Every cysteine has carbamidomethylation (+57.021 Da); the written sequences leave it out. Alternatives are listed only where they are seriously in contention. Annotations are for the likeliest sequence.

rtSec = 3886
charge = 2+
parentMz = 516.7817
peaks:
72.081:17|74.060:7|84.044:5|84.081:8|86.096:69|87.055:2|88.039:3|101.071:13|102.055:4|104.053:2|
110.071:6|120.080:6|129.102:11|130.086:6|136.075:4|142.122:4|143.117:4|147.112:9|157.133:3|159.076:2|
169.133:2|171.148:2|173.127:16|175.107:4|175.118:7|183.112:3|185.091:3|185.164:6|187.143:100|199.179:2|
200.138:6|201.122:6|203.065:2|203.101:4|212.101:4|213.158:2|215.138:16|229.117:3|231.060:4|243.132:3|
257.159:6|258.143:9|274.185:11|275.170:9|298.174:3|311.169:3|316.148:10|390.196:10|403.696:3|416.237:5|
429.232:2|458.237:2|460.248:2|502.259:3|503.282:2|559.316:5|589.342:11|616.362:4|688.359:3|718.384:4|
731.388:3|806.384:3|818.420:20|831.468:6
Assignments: 147.112 = y1 +K; 275.170 = y2 +Q; 390.196 = y3 +D; 503.282 = y4 +I; 616.362 = y5 +L; 731.388 = y6 +D; 818.420 = y7 +S; 215.138 = b2 +TI; 129.102 = y1-H2O; 130.086 = y1-NH3; 257.159 = y2-H2O; 258.143 = y2-NH3; 74.060 = a1; 187.143 = a2; 173.127 = int. IS-CO; 183.112 = int. IS-H2O; 201.122 = int. IS; 203.065 = int. SD; 229.117 = int. DL; 316.148 = int. ISD; 429.232 = int. ISDL; 84.044 = imm. Q-NH3; 84.081 = imm. K-NH3; 86.096 = imm. L/I; 88.039 = imm. D; 101.071 = imm. Q
Putative peptide: TISDLIDQK - 99%
Chemical formula: C44H77N11O17
Mass error: -1.0 ppm
Cleavages seen: 7 of 8
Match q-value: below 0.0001
Observed mass: 1031.549 Da

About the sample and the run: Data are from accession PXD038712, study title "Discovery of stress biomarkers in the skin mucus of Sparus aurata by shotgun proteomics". Sample origin: Sparus aurata. Sample details: material: skin mucus; treatment: hypoxia. The protease used was trypsin. Instrument = Q Exactive.